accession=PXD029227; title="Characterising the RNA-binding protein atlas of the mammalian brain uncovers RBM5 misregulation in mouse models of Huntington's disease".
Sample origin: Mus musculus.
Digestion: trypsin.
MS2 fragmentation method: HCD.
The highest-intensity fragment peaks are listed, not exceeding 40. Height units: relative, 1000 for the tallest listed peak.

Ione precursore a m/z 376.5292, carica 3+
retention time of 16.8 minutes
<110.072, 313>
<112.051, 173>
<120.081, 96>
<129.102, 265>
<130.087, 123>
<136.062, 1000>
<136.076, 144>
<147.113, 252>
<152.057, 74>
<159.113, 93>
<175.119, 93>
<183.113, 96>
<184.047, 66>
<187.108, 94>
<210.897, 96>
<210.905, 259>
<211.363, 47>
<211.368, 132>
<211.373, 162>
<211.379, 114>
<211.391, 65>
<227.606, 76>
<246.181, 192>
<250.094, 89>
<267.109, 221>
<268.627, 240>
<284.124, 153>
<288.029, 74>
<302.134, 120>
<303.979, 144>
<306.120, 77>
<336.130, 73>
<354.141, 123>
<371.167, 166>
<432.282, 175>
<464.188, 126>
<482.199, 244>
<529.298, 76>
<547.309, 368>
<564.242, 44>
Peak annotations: {"imm. H": 110.072, "y1-H2O": 129.102, "y1-NH3": 130.087, "y1": 147.113, "y2": 246.181, "b2": 267.109, "internal VDS-H2O": 284.124, "internal VDS": 302.134, "b3-H2O": 336.130, "b3": 354.141, "y4": 432.282, "b4-H2O": 464.188, "b4": 482.199, "y5-H2O": 529.298, "y5": 547.309, "b5-NH3": 564.242}
Rank 1: HESQVDSVVK - 99%
Modified residues: none | Chemical formula: C47H78N14O18 | Theoretical neutral mass: 1126.5619 Da | Share of listed intensity explained: 44% | Cleavages seen: 7 of 9 | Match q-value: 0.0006 | Protein match: Receptor expression-enhancing protein 5 (Reep5, Q60870) | Precursor neutral mass: 1126.566 Da